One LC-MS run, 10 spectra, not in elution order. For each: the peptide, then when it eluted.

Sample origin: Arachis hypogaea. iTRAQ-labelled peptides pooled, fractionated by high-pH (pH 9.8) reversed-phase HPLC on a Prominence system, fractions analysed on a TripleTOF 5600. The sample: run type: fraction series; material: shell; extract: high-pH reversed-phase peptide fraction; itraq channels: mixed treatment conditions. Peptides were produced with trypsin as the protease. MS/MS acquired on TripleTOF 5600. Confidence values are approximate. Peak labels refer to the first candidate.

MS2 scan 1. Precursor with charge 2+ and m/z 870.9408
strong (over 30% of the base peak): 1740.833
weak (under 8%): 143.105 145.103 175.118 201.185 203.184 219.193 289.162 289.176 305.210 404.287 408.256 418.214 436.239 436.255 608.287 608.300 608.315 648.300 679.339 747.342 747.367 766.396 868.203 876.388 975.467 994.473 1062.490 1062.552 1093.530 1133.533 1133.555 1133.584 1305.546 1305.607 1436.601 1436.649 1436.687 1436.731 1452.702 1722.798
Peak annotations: 175.118 = y1, 289.162 = y2, 305.210 = whole tag, 408.256 = a1, 436.255 = b1, 608.300 = b3, 648.300 = y5, 679.339 = b4, 747.367 = y6, 876.388 = y7, 975.467 = y8, 994.473 = b7, 1062.490 = y9, 1093.530 = b8, 1133.533 = y10, 1305.607 = y12, 1452.702 = b11, 1740.833 = parent
Proposed sequence: (itraq8)-MGDASVEVTEENR (99%)
Eluted at 11.6 min

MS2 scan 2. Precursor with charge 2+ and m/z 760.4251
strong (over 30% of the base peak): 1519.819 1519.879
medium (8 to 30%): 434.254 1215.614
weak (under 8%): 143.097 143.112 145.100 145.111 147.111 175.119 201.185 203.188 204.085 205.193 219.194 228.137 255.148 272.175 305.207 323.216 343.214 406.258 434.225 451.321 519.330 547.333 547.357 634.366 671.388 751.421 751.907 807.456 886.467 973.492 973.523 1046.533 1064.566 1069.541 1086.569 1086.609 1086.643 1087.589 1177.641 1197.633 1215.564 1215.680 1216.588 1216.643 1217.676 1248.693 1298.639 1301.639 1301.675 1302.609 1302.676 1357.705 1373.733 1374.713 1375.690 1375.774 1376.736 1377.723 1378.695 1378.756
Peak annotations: 175.119 = y1, 255.148 = y2-NH3, 272.175 = y2, 343.214 = y3, 406.258 = a1, 434.254 = b1, 547.333 = b2, 634.366 = b3, 671.388 = y6, 751.421 = parent-H2O++, 751.907 = parent-NH3++, 886.467 = y8, 973.492 = y9, 1046.533 = b7-H2O, 1064.566 = b7, 1086.609 = y10, 1177.641 = b8, 1248.693 = b9
Proposed sequence: (itraq8)-ELSTNSQLAPR (99%)
Eluted at 10.1 min

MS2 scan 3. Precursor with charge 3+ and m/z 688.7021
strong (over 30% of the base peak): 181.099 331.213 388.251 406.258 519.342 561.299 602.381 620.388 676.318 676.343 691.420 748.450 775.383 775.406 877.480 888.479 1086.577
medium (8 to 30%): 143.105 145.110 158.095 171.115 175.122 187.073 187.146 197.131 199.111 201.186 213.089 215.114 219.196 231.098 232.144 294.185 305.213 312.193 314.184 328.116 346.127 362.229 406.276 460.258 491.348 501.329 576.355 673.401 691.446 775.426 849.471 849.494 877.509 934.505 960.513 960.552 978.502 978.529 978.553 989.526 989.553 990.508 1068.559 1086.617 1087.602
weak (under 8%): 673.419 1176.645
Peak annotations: 158.095 = y1-NH3, 175.122 = y1, 187.073 = int(GE), 213.089 = int(ET-H2O), 215.114 = y2-NH3, 231.098 = int(ET), 232.144 = y2, 305.213 = whole tag, 312.193 = int(PTI), 314.184 = y3-NH3, 328.116 = int(DTE-H2O), 331.213 = y3, 346.127 = int(DTE), 406.258 = b1, 460.258 = y4, 491.348 = a2, 501.329 = b2-H2O, 519.342 = b2, 561.299 = y5, 602.381 = b3-H2O, 620.388 = b3, 673.419 = b4-H2O, 676.318 = y6, 691.420 = b4, 748.450 = b5, 775.383 = y7, 849.494 = a6, 877.480 = b6, 888.479 = y8, 960.513 = b7-H2O, 978.529 = b7, 989.526 = y9, 1068.559 = y10-H2O, 1086.577 = y10, 1176.645 = b9
Proposed sequence: (itraq8)-TLTAGETPTIVDTEVGR (99%)
Eluted at 22.2 min

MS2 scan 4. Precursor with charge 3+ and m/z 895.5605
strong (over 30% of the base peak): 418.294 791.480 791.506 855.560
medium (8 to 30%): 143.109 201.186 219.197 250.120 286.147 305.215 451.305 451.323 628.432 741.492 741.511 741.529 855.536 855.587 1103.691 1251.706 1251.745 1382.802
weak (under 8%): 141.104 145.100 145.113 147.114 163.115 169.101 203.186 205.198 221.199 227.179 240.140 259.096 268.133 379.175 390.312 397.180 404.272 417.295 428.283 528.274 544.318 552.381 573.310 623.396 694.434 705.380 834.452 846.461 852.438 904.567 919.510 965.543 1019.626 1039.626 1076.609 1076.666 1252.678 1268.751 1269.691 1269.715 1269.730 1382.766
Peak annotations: 418.294 = b1, 451.323 = y1, 623.396 = y3, 628.432 = b3, 694.434 = y4, 741.511 = b4, 791.506 = y5, 855.560 = b5, 904.567 = y6, 1039.626 = b7, 1076.609 = y8, 1251.706 = b9-H2O, 1252.678 = b9-NH3, 1269.730 = b9, 1382.802 = b10
Proposed sequence: (itraq8)-IPIINPSTELIIGDIPAATK(itraq8) (99%)
Eluted at 50.2 min

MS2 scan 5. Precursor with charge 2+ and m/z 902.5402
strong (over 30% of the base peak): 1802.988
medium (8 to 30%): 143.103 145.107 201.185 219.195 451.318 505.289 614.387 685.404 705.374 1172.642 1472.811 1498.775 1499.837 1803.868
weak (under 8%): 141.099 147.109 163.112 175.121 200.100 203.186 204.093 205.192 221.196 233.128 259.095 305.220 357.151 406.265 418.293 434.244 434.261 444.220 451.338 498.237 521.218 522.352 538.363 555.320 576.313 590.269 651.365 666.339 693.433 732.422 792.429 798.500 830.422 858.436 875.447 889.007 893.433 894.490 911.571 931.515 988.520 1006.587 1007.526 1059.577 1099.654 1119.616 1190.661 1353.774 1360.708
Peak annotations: 406.265 = a1, 434.261 = b1, 451.318 = y1, 505.289 = b2, 614.387 = y2, 705.374 = b4, 798.500 = y4, 875.447 = b6-H2O, 911.571 = y5, 988.520 = b7-H2O, 1099.654 = y7, 1119.616 = b8, 1172.642 = b9-H2O, 1190.661 = b9, 1353.774 = y10-NH3
Proposed sequence: (itraq8)-EAAESTLLAYK(itraq8) (99%)
Eluted at 24.1 min

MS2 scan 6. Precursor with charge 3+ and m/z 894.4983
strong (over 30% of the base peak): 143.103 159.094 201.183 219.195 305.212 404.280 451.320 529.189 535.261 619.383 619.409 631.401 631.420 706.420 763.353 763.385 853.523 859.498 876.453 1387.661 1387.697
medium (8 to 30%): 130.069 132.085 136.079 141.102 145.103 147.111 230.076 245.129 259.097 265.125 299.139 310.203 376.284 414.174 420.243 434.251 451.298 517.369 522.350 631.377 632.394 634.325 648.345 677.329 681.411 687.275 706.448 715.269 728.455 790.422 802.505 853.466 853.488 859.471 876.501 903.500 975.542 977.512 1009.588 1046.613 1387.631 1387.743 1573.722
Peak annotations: 159.094 = immonium W, 305.212 = whole tag, 310.203 = y3++, 376.284 = a1, 404.280 = b1, 451.320 = y1, 517.369 = b2, 522.350 = y2, 529.189 = int(PSNDD), 619.409 = y3, 631.401 = b3, 706.448 = y4, 715.269 = int(PSNDDW), 728.455 = b4, 853.523 = y5, 859.498 = b5, 1009.588 = y7, 1387.697 = b10
Proposed sequence: (itraq8)-VLNPMPSNDDWVGVFSPAK(itraq8) (99%)
Eluted at 44.8 min

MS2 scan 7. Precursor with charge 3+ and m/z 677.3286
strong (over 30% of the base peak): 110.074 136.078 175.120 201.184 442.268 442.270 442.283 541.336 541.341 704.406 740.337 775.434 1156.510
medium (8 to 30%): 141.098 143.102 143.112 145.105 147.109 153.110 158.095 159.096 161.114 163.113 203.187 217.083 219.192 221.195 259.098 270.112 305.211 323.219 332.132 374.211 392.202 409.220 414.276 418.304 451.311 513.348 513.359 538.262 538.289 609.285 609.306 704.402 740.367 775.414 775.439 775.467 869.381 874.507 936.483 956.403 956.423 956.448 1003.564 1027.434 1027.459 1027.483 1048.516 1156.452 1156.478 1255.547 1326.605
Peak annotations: 110.074 = immonium H, 136.078 = immonium Y, 158.095 = y1-NH3, 175.120 = y1, 305.211 = whole tag, 409.220 = y3, 414.276 = a1, 442.270 = b1, 513.348 = a2, 538.262 = y4, 541.341 = b2, 609.306 = y5, 704.402 = b3, 740.337 = y6, 775.439 = b4, 869.381 = y7, 874.507 = b5, 956.423 = y8, 1003.564 = b6, 1027.459 = y9, 1156.478 = y10, 1255.547 = y11, 1326.605 = y12
Proposed sequence: (itraq8)-HVYAVEASEMAEYAR (99%)
Eluted at 21.7 min

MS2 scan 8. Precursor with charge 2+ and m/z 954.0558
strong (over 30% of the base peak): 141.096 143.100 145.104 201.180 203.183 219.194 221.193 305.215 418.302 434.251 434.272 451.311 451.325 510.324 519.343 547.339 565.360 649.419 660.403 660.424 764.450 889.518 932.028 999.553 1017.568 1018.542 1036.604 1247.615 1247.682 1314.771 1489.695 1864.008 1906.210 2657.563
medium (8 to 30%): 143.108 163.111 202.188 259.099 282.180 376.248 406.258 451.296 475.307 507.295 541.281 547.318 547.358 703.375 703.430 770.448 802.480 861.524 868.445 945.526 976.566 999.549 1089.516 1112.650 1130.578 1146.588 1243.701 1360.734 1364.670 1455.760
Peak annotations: 305.215 = whole tag, 406.258 = a1, 434.251 = b1, 451.325 = y1, 519.343 = a2, 547.339 = b2, 660.424 = b3, 770.448 = y4, 889.518 = b5, 945.526 = parent-NH3++, 1018.542 = y6, 1036.604 = b6, 1247.682 = y8, 1360.734 = y9
Proposed sequence: (itraq8)-ELITQFTTSMK(itraq8) (99%)
Eluted at 33.6 min

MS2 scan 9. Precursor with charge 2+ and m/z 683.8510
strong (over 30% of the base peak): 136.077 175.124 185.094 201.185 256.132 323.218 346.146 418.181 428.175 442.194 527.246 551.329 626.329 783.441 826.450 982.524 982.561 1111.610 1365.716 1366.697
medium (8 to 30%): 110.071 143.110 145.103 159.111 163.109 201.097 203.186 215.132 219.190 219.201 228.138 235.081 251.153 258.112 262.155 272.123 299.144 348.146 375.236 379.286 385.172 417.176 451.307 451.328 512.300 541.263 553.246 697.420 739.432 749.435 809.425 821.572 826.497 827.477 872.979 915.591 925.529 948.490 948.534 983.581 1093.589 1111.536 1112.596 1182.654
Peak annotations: 110.071 = immonium H, 185.094 = b2, 228.138 = a3, 256.132 = b3, 258.112 = int(AEG), 262.155 = y2, 375.236 = y3, 385.172 = b4, 442.194 = b5, 512.300 = y4, 541.263 = b6, 626.329 = y5, 739.432 = y6, 809.425 = y7-NH3, 826.450 = y7, 925.529 = y8, 982.561 = y9, 1093.589 = y10-H2O, 1111.610 = y10, 1182.654 = y11
Proposed sequence: (ac)-AAAEGVSLNHISR (99%)
Eluted at 14.0 min

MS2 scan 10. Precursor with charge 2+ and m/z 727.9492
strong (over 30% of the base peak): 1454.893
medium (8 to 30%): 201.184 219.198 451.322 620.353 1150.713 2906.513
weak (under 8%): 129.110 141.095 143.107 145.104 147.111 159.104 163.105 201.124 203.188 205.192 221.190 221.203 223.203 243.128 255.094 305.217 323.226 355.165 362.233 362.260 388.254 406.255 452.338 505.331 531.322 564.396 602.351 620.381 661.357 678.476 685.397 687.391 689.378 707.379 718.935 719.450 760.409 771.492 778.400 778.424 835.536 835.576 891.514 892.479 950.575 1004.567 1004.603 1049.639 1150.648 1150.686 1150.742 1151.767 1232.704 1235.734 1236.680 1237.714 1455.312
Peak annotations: 406.255 = b1, 451.322 = y1, 505.331 = b2, 564.396 = y2, 602.351 = b3-H2O, 620.353 = b3, 689.378 = b4-H2O, 707.379 = b4, 719.450 = parent-NH3++, 760.409 = b5-H2O, 778.424 = b5, 891.514 = b6, 950.575 = y6, 1004.603 = b7, 1049.639 = y7, 1454.893 = parent
Proposed sequence: (itraq8)-TVDSALIK(itraq8) (95%)
Eluted at 14.0 min